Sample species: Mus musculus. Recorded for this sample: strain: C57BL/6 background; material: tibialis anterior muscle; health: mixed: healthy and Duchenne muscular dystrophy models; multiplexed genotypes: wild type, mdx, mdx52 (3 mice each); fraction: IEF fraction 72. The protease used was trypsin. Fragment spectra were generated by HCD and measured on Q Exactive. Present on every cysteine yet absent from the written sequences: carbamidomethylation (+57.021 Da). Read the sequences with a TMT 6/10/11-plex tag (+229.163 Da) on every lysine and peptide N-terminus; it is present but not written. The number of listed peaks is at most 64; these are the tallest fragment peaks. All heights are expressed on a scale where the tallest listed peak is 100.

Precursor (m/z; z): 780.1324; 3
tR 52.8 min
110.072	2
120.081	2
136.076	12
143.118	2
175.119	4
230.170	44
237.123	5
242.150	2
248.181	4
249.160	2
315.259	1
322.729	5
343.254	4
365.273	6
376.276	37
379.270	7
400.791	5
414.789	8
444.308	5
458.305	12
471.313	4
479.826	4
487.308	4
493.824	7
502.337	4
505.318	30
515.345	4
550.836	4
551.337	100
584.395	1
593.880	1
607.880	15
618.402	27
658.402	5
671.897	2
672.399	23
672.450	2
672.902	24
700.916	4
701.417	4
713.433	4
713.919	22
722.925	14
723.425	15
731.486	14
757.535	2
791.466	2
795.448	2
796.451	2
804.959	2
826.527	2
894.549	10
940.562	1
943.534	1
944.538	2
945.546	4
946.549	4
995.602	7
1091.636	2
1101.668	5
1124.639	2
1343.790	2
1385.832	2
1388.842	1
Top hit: GKLASADIETYLLEK [99%]
Modifications: only the fixed ones
Formula: C98[13C]12H183N20[15N]3O31
Calculated monoisotopic mass: 2337.3764 Da
Error: -0.4 ppm
Backbone bonds with an ion: 13 of 14
Specificity: one end was not made by the enzyme
What each peak is: 136.076 [Y immonium] | 230.170 [tag ion] | 322.729 [b2(2+)] | 376.276 [y1] | 379.270 [b3(2+)] | 414.789 [b4(2+)] | 458.305 [b5(2+)] | 487.308 [y2-H2O] | 493.824 [b6(2+)] | 505.318 [y2] | 551.337 [b7(2+)] | 607.880 [b8(2+)] | 618.402 [y3] | 672.399 [b9(2+)] | 672.902 [b9(2+) isotope] | 713.919 [b10-H2O(2+)] | 722.925 [b10(2+)] | 723.425 [b10(2+) isotope] | 731.486 [y4] | 757.535 [b3] | 795.448 [b11-H2O(2+)] | 894.549 [y5] | 995.602 [y6] | 1101.668 [b7] | 1124.639 [y7] | 1343.790 [b9]